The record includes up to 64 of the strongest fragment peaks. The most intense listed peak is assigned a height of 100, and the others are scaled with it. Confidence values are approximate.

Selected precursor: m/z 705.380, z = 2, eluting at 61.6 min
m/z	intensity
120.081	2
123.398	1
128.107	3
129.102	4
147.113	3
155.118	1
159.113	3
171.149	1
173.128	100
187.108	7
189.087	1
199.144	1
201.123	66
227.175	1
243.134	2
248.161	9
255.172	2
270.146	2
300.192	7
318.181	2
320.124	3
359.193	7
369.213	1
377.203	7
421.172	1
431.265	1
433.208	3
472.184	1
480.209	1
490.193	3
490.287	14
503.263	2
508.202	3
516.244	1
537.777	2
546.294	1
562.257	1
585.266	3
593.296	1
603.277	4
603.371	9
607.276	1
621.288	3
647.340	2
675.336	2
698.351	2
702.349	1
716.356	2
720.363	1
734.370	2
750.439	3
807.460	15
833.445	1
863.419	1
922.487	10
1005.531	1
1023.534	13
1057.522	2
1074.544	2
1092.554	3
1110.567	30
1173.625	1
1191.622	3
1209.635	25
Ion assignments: 120.081 -> imm F; 129.102 -> y1-H2O; 147.113 -> y1; 159.113 -> int VS-CO; 171.149 -> int VV-CO; 173.128 -> a2; 187.108 -> int VS; 189.087 -> int ST; 199.144 -> int VV; 201.123 -> b2; 227.175 -> int LL; 243.134 -> int LE; 248.161 -> y2; 300.192 -> b3; 318.181 -> int GFL; 320.124 -> int DGF; 359.193 -> y3-H2O; 369.213 -> b4-H2O; 377.203 -> y3; 421.172 -> int TDGF; 431.265 -> int GFLL; 433.208 -> int DGFL; 490.287 -> y4; 503.263 -> y9-H2O++; 603.371 -> y5; 750.439 -> y6; 807.460 -> y7; 922.487 -> y8; 1005.531 -> y9-H2O; 1023.534 -> y9; 1092.554 -> y10-H2O; 1110.567 -> y10; 1191.622 -> y11-H2O; 1209.635 -> y11
Call: TVVSTDGFLLETK
Est. probability: 99%
Other possibilities: none
Elemental formula: C63H104N14O22
Calculated mass: 1408.7450 Da
Intensity explained: 87%
Bonds covered: 11 of 12
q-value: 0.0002
Organism: Dehalobacter restrictus
Observed mass: 1408.745 Da
Order not fixed by the main ion series: T1-V2

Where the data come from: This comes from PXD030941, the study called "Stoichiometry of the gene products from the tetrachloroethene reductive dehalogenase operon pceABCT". Derived from Dehalobacter restrictus. Protease used: trypsin. Which instrument and fragmentation? Orbitrap Exploris 480 and HCD.